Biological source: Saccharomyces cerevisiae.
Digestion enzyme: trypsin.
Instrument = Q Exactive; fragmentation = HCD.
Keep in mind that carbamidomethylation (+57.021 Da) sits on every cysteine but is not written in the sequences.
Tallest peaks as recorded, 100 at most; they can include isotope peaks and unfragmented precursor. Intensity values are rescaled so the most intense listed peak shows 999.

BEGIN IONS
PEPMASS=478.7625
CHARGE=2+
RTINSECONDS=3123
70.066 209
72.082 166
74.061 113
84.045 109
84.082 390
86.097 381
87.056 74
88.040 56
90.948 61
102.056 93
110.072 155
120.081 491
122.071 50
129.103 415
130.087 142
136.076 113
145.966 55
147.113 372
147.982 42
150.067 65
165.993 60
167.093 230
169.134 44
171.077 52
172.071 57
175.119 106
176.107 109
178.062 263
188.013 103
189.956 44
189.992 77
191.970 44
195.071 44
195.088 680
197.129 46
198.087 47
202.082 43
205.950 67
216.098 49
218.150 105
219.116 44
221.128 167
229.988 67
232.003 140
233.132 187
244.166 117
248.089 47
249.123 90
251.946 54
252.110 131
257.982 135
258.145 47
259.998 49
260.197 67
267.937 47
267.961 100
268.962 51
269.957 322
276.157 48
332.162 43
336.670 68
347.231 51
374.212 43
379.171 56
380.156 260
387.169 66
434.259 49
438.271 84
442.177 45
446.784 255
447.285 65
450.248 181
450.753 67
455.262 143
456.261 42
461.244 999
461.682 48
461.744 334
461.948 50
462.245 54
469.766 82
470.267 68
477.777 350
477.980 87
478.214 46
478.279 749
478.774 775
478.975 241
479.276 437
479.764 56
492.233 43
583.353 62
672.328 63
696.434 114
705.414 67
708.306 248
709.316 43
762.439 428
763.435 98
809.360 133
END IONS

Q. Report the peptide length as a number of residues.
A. It has 10 residues.

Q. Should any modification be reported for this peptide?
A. No, nothing to report.

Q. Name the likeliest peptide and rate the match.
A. GHGGTISSLK [very high, 99%]

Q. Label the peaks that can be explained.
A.
- y1, 147.113
- y2, 260.197
- y3, 347.231
- y4, 434.259
- y7, 705.414
- y8, 762.439
- y9^2, 450.248
- b2, 195.088
- b3, 252.110
- y1-H2O, 129.103
- y1-NH3, 130.087
- a2, 167.093
- int(GGT-H2O), 198.087
- int(GGT), 216.098
- imm T, 74.061
- imm K-NH3, 84.082
- imm L/I, 86.097
- imm H, 110.072
- y9^2 iso1, 450.753